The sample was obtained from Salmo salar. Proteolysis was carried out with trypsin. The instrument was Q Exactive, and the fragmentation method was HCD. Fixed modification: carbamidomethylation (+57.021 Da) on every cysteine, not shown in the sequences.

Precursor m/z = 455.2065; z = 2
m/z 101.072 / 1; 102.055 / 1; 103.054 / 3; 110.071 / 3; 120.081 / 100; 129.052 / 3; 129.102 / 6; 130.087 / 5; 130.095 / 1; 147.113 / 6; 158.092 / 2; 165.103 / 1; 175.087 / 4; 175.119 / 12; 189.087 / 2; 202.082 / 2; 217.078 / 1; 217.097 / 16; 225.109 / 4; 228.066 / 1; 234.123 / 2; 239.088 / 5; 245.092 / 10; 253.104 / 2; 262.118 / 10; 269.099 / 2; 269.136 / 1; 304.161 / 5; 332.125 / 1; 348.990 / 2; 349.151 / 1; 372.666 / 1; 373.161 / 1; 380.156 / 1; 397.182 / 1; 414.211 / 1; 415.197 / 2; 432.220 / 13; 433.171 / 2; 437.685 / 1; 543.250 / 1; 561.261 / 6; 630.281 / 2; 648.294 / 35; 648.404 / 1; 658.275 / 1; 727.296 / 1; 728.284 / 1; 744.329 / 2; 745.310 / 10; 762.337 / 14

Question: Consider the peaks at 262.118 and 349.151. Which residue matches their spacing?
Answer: Gap 87.033: serine (S), residue mass 87.032.

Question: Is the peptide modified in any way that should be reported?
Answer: None to report.

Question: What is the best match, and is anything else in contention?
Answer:
  FNSEQER (99%)

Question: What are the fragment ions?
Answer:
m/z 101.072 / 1 immonium Q; 102.055 / 1 immonium E; 103.054 / 3 ?; 110.071 / 3 ?; 120.081 / 100 immonium F; 129.052 / 3 ?; 129.102 / 6 ?; 130.087 / 5 ?; 130.095 / 1 ?; 147.113 / 6 ?; 158.092 / 2 y1-17; 165.103 / 1 ?; 175.087 / 4 ?; 175.119 / 12 y1; 189.087 / 2 ?; 202.082 / 2 int NS; 217.078 / 1 ?; 217.097 / 16 ?; 225.109 / 4 ?; 228.066 / 1 ?; 234.123 / 2 a2; 239.088 / 5 ?; 245.092 / 10 b2-17; 253.104 / 2 ?; 262.118 / 10 b2; 269.099 / 2 ?; 269.136 / 1 ?; 304.161 / 5 y2; 332.125 / 1 b3-17; 348.990 / 2 ?; 349.151 / 1 b3; 372.666 / 1 y6-18^2; 373.161 / 1 y6-17^2; 380.156 / 1 ?; 397.182 / 1 ?; 414.211 / 1 y3-18; 415.197 / 2 y3-17; 432.220 / 13 y3; 433.171 / 2 ?; 437.685 / 1 ?; 543.250 / 1 y4-18; 561.261 / 6 y4; 630.281 / 2 y5-18; 648.294 / 35 y5; 648.404 / 1 ?; 658.275 / 1 ?; 727.296 / 1 ?; 728.284 / 1 ?; 744.329 / 2 y6-18; 745.310 / 10 y6-17; 762.337 / 14 y6

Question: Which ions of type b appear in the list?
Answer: b2 and b3.

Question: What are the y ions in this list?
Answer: y1, y2, y3, y4, y5 and y6.

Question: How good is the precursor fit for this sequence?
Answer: Computed m/z 455.2067, giving -0.4 ppm error.

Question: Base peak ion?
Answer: What appears at m/z 120.081 is immonium F, namely the immonium ion of phenylalanine.